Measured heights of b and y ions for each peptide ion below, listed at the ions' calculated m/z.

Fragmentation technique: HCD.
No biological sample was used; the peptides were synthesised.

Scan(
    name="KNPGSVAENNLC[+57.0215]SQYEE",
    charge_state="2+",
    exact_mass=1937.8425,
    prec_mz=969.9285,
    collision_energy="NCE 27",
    peak_list=[(148.06, 10, "y1"), (243.15, 63, "b2"), (277.10, 36, "y2"), (397.22, 9, "b4"), (440.17, 100, "y3"), (484.25, 22, "b5"), (506.25, 15, "b10++"), (562.79, 13, "b11++"), (568.22, 33, "y4"), (583.32, 72, "b6"), (642.80, 16, "b12++"), (654.36, 47, "b7"), (655.26, 29, "y5"), (686.32, 13, "b13++"), (750.35, 61, "b14++"), (783.40, 47, "b8"), (815.29, 46, "y6"), (831.88, 89, "b15++"), (896.40, 51, "b16++"), (897.44, 27, "b9"), (928.37, 15, "y7"), (1011.49, 39, "b10"), (1042.41, 10, "y8"), (1124.57, 99, "b11"), (1284.60, 46, "b12"), (1356.54, 10, "y11"), (1371.63, 26, "b13"), (1499.69, 25, "b14")]
)

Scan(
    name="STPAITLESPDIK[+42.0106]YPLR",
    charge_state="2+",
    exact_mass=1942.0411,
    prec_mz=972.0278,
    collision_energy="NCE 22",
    peak_list=[(175.12, 2, "y1"), (357.18, 12, "b4"), (385.26, 18, "y3"), (470.26, 17, "b5"), (548.32, 15, "y4"), (571.31, 8, "b6"), (684.39, 8, "b7"), (718.42, 8, "y5"), (737.40, 2, "y12++"), (793.94, 3, "y13++"), (813.44, 14, "b8"), (831.51, 3, "y6"), (877.99, 100, "y15++"), (900.47, 17, "b9"), (946.54, 1, "y7"), (1043.59, 58, "y8"), (1130.62, 52, "y9"), (1225.63, 4, "b12"), (1259.66, 45, "y10"), (1372.75, 17, "y11"), (1395.74, 7, "b13"), (1473.79, 41, "y12"), (1558.80, 8, "b14"), (1586.88, 4, "y13")]
)

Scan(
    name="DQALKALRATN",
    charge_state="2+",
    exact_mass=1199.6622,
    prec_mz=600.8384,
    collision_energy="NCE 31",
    peak_list=[(133.06, 18, "y1"), (244.09, 64, "b2"), (315.13, 100, "b3"), (387.24, 11, "y7++"), (428.21, 32, "b4"), (443.78, 7, "y8++"), (448.77, 11, "b8++"), (461.25, 7, "y4"), (479.30, 29, "y9++"), (534.81, 46, "b10++"), (543.32, 43, "y10++"), (574.33, 21, "y5"), (627.35, 7, "b6"), (645.37, 64, "y6"), (773.46, 71, "y7"), (886.55, 29, "y8"), (957.58, 25, "y9")]
)

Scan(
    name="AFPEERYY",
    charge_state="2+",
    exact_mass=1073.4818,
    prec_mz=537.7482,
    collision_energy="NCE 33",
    peak_list=[(182.08, 7, "y1"), (219.11, 7, "b2"), (345.14, 3, "y2"), (428.70, 100, "y6++"), (501.25, 4, "y3"), (502.23, 3, "y7++"), (630.29, 29, "y4"), (759.33, 37, "y5"), (856.38, 66, "y6")]
)